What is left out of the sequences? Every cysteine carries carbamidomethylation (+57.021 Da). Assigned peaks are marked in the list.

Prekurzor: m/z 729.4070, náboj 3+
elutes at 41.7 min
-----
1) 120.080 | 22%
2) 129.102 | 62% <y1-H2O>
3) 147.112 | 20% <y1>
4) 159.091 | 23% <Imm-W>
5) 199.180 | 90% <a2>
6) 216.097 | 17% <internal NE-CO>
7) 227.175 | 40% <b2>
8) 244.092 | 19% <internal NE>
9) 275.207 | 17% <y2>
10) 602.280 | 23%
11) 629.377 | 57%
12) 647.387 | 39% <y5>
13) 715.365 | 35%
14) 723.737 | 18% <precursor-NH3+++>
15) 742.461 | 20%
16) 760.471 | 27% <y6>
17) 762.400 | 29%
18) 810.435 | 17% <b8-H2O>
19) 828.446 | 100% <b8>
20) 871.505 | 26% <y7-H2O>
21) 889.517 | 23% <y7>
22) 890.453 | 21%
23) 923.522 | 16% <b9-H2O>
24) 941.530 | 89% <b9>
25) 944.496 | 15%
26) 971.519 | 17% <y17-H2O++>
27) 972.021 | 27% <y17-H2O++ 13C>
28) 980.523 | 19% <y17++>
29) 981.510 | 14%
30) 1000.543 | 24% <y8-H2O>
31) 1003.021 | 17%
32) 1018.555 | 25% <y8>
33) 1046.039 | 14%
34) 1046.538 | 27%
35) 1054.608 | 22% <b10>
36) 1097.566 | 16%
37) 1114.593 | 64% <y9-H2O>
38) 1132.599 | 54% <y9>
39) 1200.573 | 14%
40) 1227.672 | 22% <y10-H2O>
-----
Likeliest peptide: LLTDKGAEILNEEIW(+15.99)GLKK
Confidence: fair
Precursor neutral mass: 2185.199 Da

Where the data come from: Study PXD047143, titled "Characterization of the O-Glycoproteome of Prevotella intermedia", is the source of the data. The sample originates from Prevotella intermedia ATCC 25611 = DSM 20706. Sample details: strain: ATCC 25611. The proteins underwent trypsin digestion. Instrument = Orbitrap Fusion Lumos.